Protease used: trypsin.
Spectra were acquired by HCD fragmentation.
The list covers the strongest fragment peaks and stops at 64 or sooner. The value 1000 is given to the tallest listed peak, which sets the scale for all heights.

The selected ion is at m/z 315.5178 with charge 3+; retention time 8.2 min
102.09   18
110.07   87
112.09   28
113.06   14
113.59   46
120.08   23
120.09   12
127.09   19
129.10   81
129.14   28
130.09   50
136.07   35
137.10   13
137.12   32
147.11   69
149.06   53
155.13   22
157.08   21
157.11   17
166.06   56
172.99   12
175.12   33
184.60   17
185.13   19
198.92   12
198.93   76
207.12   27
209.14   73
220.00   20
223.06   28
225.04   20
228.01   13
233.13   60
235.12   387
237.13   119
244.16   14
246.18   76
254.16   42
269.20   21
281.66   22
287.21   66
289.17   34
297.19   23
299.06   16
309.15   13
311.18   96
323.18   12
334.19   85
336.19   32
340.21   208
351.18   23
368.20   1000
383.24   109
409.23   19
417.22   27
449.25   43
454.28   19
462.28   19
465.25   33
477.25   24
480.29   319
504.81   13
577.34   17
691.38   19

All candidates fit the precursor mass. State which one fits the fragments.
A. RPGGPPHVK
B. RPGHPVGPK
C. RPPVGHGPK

A. b and y ions matched in the spectrum: 14 for A, 5 for B and 4 for C.

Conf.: 0.99
Annotated peaks:
ion	m/z
b4	368.20
int. PH	235.12
y4	480.29
a4	340.21
b2-NH3	237.13
y3	383.24
b3	311.18
imm H	110.07
int. PHV	334.19
y1-H2O	129.10
y2	246.18
y1	147.11
b5++	233.13
y1-NH3	130.09
b2	254.16
y5++	289.17
b5	465.25
imm R-NH3	112.09
int. PH-CO	207.12
b4-NH3	351.18
b6++	281.66
y4-H2O	462.28
y7	691.38
b4++	184.60
y5	577.34
int. PGGP	309.15